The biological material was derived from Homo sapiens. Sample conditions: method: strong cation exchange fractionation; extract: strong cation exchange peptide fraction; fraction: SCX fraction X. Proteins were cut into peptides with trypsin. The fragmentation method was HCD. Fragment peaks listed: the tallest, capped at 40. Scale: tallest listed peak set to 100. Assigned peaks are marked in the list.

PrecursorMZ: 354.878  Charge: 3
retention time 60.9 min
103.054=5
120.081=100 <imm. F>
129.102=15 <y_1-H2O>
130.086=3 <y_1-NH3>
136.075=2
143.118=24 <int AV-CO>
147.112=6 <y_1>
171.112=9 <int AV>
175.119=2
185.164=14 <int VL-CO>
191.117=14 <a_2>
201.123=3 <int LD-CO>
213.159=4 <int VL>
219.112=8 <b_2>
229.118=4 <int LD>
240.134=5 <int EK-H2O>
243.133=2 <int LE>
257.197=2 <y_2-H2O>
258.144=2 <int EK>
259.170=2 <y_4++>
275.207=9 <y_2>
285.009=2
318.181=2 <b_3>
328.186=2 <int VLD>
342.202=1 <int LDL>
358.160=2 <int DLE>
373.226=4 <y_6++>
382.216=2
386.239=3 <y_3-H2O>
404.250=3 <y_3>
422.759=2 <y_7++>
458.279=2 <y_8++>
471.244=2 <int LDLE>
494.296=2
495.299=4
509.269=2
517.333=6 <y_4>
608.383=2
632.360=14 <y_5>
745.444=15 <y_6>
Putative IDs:
  FAVLDLEKK, probability 0.99
PTMs: none | Cleavages seen: 8 of 8 | Protein's organism: Homo sapiens | Neutral mass: 1061.612 Da